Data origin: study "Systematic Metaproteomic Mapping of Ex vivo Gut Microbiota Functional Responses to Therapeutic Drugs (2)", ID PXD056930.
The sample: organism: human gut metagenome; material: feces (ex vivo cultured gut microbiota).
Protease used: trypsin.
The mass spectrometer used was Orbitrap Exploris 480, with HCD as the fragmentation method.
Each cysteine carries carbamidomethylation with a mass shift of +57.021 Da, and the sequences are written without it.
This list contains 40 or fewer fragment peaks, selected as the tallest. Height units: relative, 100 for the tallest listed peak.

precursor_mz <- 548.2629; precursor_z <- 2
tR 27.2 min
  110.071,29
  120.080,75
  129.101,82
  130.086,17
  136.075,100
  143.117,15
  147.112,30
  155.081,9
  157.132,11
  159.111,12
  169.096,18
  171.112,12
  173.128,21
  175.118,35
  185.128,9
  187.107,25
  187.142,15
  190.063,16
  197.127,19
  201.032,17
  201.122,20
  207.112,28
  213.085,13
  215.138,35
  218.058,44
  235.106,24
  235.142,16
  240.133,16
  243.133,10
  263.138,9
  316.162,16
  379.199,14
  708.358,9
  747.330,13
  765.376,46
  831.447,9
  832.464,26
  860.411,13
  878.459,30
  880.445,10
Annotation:
147.112 → y1
379.199 → y3
708.358 → y6
765.376 → y7
878.459 → y8
218.058 → b2
129.101 → y1-H2O
130.086 → y1-NH3
190.063 → a2
ID: GCLGSLETMK (0.99)
Chemical formula: C44H78N12O16S2
Cleavages seen: 5 of 9
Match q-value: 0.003
Precursor neutral mass: 1094.511 Da
Specificity: one end was not made by the enzyme